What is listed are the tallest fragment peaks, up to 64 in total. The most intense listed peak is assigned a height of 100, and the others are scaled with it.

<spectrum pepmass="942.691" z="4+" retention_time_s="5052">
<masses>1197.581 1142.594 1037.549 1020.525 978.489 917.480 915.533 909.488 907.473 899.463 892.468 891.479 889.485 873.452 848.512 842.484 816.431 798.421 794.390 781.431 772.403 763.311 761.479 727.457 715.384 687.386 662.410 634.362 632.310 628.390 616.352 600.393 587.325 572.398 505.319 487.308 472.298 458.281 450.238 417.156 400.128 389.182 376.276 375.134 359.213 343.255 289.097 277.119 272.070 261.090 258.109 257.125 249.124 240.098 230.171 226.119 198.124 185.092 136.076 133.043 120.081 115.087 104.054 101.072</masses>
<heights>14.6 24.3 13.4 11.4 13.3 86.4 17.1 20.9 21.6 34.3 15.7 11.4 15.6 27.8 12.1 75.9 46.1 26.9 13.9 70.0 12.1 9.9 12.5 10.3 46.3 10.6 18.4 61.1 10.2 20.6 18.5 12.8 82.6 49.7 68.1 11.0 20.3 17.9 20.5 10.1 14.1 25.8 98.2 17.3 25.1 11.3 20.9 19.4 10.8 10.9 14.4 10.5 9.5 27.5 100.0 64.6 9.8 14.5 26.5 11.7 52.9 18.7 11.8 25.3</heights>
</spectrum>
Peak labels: y(1)+ +K(tmt) (376.276) | y(2)+ +E (505.319) | y(3)+ +E (634.362) | y(4)+ +F (781.431) | y(5)+ +Q (909.488) | y(6)+ +Q (1037.549) | y(7)+ +C(cam) (1197.581) | b(1)+ +(tmt)-E (359.213) | b(2)+ +L (472.298) | b(3)+ +D (587.325) | b(4)+ +Q (715.384) | b(5)+ +T (816.431) | b(6)+ +T (917.480) | b(8)+ +PQ (1142.594) | y(2)-H2O+ (487.308) | y(3)-H2O+ (616.352) | y(5)-H2O+ (891.479) | y(5)-NH3+ (892.468) | y(6)-NH3+ (1020.525) | b(5)-H2O+ (798.421) | b(6)-H2O+ (899.463) | a(4)+ (687.386) | a(6)+ (889.485) | PQ-CO internal (198.124) | PQ internal (226.119) | EQ-H2O internal (240.098) | FE-CO internal (249.124) | QQ internal (257.125) | EQ internal (258.109) | ME internal (261.090) | FE internal (277.119) | QC(cam) internal (289.097) | MEN internal (375.134) | PQY internal (389.182) | QC(cam)Q internal (417.156) | PQYMEN internal (763.311) | imm(Q) (101.072) | imm(M) (104.054) | imm(F) (120.081) | imm(C(cam)) (133.043) | imm(Y) (136.076) | tag ion (230.171)
Candidate peptides:
- (tmt)-ELDQTTPQYMENMEQVFEQC(cam)QQFEEK(tmt) - 99%
Modifications: a TMT 6/10/11-plex tag on the N-terminus, carbamidomethylation on C20 and a TMT 6/10/11-plex tag on K26
Formula: C156[13C]8H249N37[15N]2O56S3
Monoisotopic mass: 3766.7207 Da
Bonds covered: 14 of 25
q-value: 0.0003
Organism: Mus musculus
Order not shown by the fragments: P7-Q8, Y9-Q19

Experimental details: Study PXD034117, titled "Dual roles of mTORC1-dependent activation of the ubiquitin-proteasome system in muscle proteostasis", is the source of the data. Sample organism: Mus musculus. The sample: material: skeletal muscle. The protease used was trypsin. These spectra were measured on Q Exactive HF.